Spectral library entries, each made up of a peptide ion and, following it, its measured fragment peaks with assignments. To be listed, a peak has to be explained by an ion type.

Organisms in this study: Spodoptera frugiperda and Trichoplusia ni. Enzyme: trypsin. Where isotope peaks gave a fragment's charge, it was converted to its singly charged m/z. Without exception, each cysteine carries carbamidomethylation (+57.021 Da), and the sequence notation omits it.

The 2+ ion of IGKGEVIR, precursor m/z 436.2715
175.119 9 y1
186.124 30 internal-GK
379.729 29 y7^2
387.270 8 y3
516.316 6 y4
573.336 100 y5
701.430 36 y6
758.452 94 y7
871.540 22 parent
Confidence in the match: 99%

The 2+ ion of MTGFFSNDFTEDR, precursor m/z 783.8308
120.081 36 F immonium
175.119 26 y1
205.100 17 a2
215.085 5 b2-H2O
233.096 12 b2
272.107 17 b3-H2O
290.117 11 b3
290.148 11 y2
306.144 14 internal-TGF
419.185 3 y3
520.238 12 y4
667.309 26 y5
765.310 3 y6-NH3
896.378 24 y7
983.406 100 y8
1113.462 8 y9-NH3
1130.475 96 y9
1277.555 9 y10
1334.568 59 y11
1435.613 11 y12
Confidence in the match: 99%

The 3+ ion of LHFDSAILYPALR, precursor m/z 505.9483
120.081 14 F immonium
136.076 39 Y immonium
175.119 4 y1
228.650 15 y4^2
251.151 9 b2
288.203 3 y2
359.239 8 y3
439.263 3 y4-NH3
456.293 100 y4
619.357 39 y5
643.318 3 a6
653.306 15 b6-H2O
671.317 36 b6
732.438 23 y6
756.403 4 a7
766.382 3 b7-H2O
784.401 44 b7
897.485 14 b8
Confidence in the match: 99%

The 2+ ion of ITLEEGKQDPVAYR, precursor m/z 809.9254
175.119 10 y1
186.124 4 internal-GK
187.145 12 a2
197.129 9 b2-H2O
215.139 18 b2
243.134 6 internal-LE
259.093 3 internal-EE
310.213 13 b3-H2O
338.183 4 y2
344.183 4 internal-TLE
372.178 3 internal-LEE
392.194 2 y3-NH3
409.221 6 y3
429.207 3 internal-GKQD
429.271 1 a4
457.267 5 b4
473.228 3 internal-TLEE
517.274 2 y9^2
581.797 4 y10^2
586.308 2 b5
588.319 1 y5-NH3
605.341 100 y5
637.315 6 y11-H2O^2
637.808 3 y11-NH3^2
720.370 14 y6
800.925 3 parent-H2O^2
831.402 4 y7-NH3
848.427 28 y7
881.476 1 b8-H2O
899.485 3 b8
976.523 9 y8
996.505 1 b9-H2O
997.485 1 b9-NH3
1014.512 19 b9
1033.542 45 y9
1144.573 8 y10-H2O
1162.588 37 y10
1291.629 39 y11
1404.715 36 y12
1505.762 25 y13
Confidence in the match: 99%

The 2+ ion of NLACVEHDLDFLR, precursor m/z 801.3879
175.119 9 y1
200.139 48 a2
228.134 68 b2
232.076 11 internal-AC
299.171 14 b3
435.273 46 y3
459.198 7 b4
652.310 10 y10^2
663.376 13 y5
687.833 26 y11^2
778.406 28 y6
792.892 10 parent-NH3^2
915.469 90 y7
1044.507 100 y8
1143.583 79 y9
1167.513 11 b10
1303.606 79 y10
1374.658 52 y11
1601.773 100 parent
Confidence in the match: 99%

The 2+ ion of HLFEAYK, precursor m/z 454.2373
120.081 5 F immonium
129.103 43 y1-H2O
130.087 42 y1-NH3
136.076 63 Y immonium
147.113 57 y1
201.087 3 internal-EA
223.156 87 a2
233.165 7 internal-LF-CO
249.124 2 internal-FE-CO
251.150 90 b2
261.160 14 internal-LF
277.119 16 internal-FE
292.166 5 y2-H2O
310.177 47 y2
348.155 33 internal-FEA
364.153 2 internal-EAY
380.209 24 b3-H2O
381.214 38 y3
390.203 13 internal-LFE
398.219 21 b3
461.238 11 internal-LFEA
492.248 4 y4-H2O
499.267 5 a4
509.251 4 b4-H2O
510.258 13 y4
527.262 42 b4
570.305 23 a5
580.290 5 b5-H2O
598.299 68 b5
657.325 68 y5
733.369 12 a6
761.359 12 b6
770.411 64 y6
907.468 100 parent
Confidence in the match: 99%